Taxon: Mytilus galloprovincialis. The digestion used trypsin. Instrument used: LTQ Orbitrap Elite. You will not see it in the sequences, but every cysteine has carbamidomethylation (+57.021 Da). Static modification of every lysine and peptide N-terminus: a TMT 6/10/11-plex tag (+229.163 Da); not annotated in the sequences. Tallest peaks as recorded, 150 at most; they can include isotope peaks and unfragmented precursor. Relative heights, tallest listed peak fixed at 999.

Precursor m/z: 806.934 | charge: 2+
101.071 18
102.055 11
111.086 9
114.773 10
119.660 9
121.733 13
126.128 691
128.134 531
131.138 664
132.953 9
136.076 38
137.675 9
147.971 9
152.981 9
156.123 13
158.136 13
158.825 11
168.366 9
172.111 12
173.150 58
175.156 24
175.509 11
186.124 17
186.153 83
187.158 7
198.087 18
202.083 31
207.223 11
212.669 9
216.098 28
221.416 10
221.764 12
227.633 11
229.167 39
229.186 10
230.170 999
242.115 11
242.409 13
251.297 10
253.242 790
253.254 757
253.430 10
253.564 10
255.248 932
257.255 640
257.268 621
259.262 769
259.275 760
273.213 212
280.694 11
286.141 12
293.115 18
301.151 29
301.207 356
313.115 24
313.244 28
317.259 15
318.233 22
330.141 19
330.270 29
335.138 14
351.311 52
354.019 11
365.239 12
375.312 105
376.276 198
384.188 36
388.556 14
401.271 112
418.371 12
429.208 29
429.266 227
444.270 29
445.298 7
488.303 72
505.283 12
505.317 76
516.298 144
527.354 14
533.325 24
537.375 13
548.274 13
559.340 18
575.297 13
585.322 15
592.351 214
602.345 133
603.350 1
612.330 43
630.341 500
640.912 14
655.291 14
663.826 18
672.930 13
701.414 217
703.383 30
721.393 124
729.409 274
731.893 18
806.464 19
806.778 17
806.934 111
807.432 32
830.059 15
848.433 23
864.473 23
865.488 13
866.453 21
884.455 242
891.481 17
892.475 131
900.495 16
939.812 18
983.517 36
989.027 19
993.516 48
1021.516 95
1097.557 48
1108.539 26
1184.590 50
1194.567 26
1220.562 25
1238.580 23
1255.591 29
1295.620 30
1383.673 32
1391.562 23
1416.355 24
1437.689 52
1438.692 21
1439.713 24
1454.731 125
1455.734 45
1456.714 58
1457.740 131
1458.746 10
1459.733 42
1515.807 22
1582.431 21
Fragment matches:
| m/z | ion |
|---|---|
| 376.276 | y1 +K |
| 505.317 | y2 +E |
| 592.351 | y3 +S |
| 721.393 | y4 +E |
| 884.455 | y5 +Y |
| 983.517 | y6 +V |
| 1184.590 | y8 +SN |
| 301.207 | b1 +A |
| 429.266 | b2 +Q |
| 516.298 | b3 +S |
| 630.341 | b4 +N |
| 729.409 | b5 +V |
| 892.475 | b6 +Y |
| 1021.516 | b7 +E |
| 1108.539 | b8 +S |
| 703.383 | y4-H2O |
| 866.453 | y5-H2O |
| 1295.620 | y9-NH3 |
| 612.330 | b4-H2O |
| 1220.562 | b9-NH3 |
| 273.213 | a1 |
| 401.271 | a2 |
| 488.303 | a3 |
| 602.345 | a4 |
| 701.414 | a5 |
| 864.473 | a6 |
| 993.516 | a7 |
| 806.934 | precursor^2+ |
| 301.151 | internal SNV |
| 330.141 | internal QSN |
| 429.208 | internal QSNV |
| 101.071 | immonium Q |
| 102.055 | immonium E |
| 136.076 | immonium Y |
| 230.170 | tag ion |
| 126.128 | reporter |
| 128.134 | reporter |
| 131.138 | reporter |
| 603.350 | a4 13C |
| 807.432 | precursor^2+ 13C |
Rank 1: AQSNVYESEK - firm, 99%
Share of listed intensity explained: 48%; Bond coverage: 9 of 9; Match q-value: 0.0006; Observed mass: 1611.853 Da